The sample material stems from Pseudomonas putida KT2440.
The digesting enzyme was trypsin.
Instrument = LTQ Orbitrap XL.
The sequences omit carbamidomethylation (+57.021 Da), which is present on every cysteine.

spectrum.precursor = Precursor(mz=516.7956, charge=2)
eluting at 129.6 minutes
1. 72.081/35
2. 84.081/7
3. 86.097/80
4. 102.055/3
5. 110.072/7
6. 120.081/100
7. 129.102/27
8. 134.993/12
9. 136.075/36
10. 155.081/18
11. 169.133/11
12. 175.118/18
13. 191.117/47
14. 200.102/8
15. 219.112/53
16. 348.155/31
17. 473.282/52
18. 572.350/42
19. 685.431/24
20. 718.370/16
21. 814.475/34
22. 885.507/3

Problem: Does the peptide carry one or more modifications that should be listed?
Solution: Negative.

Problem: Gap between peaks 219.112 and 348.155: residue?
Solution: The gap comes to 129.043. The residue that fits is glutamate (E), residue mass 129.043.

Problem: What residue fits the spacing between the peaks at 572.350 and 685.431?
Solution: The spacing comes out at 113.081. That corresponds to leucine or isoleucine (L/I), residue mass 113.084.

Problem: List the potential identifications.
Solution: FAELVGQLR (99%)

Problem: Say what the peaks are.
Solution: y1 = 175.118 | y4 = 473.282 | y5 = 572.350 | y6 = 685.431 | y7 = 814.475 | y8 = 885.507 | b2 = 219.112 | b3 = 348.155 | a2 = 191.117 | Imm-V = 72.081 | Imm-L/I = 86.097 | Imm-E = 102.055 | Imm-F = 120.081